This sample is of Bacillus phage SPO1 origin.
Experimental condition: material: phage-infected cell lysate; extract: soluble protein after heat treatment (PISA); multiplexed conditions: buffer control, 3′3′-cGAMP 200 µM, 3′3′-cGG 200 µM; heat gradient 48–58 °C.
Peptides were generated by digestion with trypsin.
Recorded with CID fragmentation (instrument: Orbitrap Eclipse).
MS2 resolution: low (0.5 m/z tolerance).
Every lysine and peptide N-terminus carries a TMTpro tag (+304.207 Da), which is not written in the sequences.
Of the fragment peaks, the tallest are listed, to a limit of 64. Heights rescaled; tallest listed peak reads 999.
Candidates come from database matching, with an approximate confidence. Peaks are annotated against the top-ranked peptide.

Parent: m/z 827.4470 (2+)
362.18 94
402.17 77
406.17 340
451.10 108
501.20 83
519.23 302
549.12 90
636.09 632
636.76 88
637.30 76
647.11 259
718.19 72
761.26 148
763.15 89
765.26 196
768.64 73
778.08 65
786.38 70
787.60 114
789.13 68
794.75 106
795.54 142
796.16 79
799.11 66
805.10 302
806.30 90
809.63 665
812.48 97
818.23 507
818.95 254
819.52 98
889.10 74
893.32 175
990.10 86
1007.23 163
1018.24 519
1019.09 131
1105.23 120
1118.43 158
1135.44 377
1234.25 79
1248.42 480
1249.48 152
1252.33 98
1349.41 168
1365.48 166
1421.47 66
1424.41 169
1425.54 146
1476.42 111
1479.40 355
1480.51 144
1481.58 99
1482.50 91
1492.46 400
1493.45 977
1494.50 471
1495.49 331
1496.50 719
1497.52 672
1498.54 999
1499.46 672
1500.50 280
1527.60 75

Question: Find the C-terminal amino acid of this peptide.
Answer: Arginine (R).

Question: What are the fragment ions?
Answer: y3 (402.17), b1 (406.17), b2-H2O (501.20), b2 (519.23), y4 (549.12), y5 (636.09), b3 (647.11), b4 (761.26), y6 (765.26), p-H2O++ (818.23), y7 (893.32), y8 (1007.23), b6 (1018.24), b6 isotope (1019.09), b7 (1105.23), y9-NH3 (1118.43), y9 (1135.44), b8-H2O (1234.25), y10 (1248.42), y10 isotope (1249.48), b8 (1252.33), b9 (1365.48), b10 (1479.40), b10 isotope (1480.51)

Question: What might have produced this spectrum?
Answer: TIQNQESFLNR 0.99

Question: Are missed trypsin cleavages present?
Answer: No missed sites.

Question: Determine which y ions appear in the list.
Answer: y3, y4, y5, y6, y7, y8, y9 and y10.